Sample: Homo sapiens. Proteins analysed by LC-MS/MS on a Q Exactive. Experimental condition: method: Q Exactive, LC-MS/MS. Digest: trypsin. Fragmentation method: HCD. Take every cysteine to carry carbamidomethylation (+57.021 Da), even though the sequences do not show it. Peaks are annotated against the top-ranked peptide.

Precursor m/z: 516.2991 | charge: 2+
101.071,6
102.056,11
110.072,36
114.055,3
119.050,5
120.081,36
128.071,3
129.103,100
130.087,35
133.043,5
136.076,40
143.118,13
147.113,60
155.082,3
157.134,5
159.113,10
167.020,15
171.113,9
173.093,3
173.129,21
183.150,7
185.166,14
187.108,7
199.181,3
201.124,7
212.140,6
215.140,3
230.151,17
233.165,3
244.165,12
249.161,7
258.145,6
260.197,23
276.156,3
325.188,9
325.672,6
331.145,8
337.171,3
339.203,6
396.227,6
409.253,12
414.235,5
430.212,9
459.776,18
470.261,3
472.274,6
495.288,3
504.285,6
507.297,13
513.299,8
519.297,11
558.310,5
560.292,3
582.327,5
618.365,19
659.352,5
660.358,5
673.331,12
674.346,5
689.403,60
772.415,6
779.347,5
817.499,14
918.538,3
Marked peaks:
- b1, 114.055
- y1-18, 129.103
- y1-17, 130.087
- imm. C(cam), 133.043
- int. AV-28, 143.118
- y1, 147.113
- int. AV, 171.113
- a2, 187.108
- int. TK-18, 212.140
- int. TK, 230.151
- y2, 260.197
- b3-18, 325.188
- int. AVC, 331.145
- b6^2, 337.171
- b4-18, 396.227
- y7^2, 409.253
- b4, 414.235
- int. AVCV, 430.212
- y8^2, 459.776
- b5-18, 495.288
- prec-18^2, 507.297
- b5, 513.299
- y4, 519.297
- y5, 618.365
- b6, 673.331
- y6, 689.403
- y7, 817.499
- y8, 918.538
Ranked matches:
* (ac)-ATKAVCVLK (prob. 0.99)
Mods: acetylation on the N-terminus
Calculated monoisotopic mass: 1030.5845 Da
Taxon: Homo sapiens
Precursor neutral mass: 1030.584 Da
Order taken from the database: none